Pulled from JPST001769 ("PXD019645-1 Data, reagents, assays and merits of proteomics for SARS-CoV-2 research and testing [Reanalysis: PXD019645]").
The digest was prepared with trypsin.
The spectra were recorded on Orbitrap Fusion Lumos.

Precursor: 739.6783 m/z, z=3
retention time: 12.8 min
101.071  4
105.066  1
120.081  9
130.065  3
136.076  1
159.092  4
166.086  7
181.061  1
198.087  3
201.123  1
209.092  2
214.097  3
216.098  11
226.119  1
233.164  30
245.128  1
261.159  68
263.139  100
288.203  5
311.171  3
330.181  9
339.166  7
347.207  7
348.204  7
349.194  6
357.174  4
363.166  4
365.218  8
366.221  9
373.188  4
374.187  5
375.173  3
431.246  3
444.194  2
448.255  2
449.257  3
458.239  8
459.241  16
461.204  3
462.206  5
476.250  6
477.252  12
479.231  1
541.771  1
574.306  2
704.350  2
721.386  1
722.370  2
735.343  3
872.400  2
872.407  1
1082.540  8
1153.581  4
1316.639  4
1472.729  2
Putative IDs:
1. WWDEQGVYAPLHSMNDLR 90%
Mods: none
Molecular formula: C100H141N27O29S
Monoisotopic mass: 2216.0109 Da
Precursor mass error: +1.0 ppm
Bonds covered: 7 of 17
Order taken from the database: W1-Q5, G6-V7, P10-L11, S13-D16, L17-R18
Identified fragments: 1082.54 y(9) | 288.20 y(2) | 159.09 immonium W | 101.07 immonium Q | 1316.64 y(11) | 1153.58 y(10) | 735.34 y(6) | 1472.73 y(13) | 136.08 immonium Y | 541.77 y(9)^2 | 872.41 y(7)